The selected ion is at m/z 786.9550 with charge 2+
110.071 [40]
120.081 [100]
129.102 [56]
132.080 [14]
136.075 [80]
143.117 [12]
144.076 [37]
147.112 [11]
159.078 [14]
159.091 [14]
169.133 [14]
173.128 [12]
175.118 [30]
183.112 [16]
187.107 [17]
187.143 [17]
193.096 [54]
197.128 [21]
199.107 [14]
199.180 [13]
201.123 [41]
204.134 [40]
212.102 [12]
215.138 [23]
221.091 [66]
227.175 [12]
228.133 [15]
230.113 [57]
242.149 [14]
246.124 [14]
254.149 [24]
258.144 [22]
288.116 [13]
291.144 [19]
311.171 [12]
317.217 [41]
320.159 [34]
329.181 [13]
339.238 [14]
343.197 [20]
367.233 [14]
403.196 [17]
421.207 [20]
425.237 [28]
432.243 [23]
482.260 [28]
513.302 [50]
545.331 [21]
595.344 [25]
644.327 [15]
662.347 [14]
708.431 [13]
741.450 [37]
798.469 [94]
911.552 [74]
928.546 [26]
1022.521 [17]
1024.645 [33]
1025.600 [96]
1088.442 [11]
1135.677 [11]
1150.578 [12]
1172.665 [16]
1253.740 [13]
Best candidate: GYVTQIIGPVLDIK(cam), 55%; else GYVTQIIGPVLD(cam)IK, 5%
The doubt is over which residue is modified.
Explained peaks under the best match: [(136.075, "Y immonium"), (187.107, "y_1-NH3"), (193.096, "a_2"), (204.134, "y_1"), (221.091, "b_2"), (254.149, "int. GPV"), (311.171, "int. VTQ-H2O"), (317.217, "y_2"), (320.159, "b_3"), (329.181, "int. VTQ"), (343.197, "int. TQI"), (367.233, "int. IGPV"), (403.196, "b_4-H2O"), (421.207, "b_4"), (425.237, "int. PVLD"), (432.243, "y_3"), (545.331, "y_4"), (662.347, "b_6"), (741.450, "y_6"), (798.469, "y_7"), (911.552, "y_8"), (1024.645, "y_9"), (1135.677, "y_10-NH3"), (1253.740, "y_11")]

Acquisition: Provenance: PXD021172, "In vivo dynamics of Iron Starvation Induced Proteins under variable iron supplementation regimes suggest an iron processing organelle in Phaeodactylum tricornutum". The biological material was derived from Phaeodactylum tricornutum. Conditions of this sample: material: cells. Digestion enzyme: trypsin. Mass spectrometer used: Q Exactive Plus.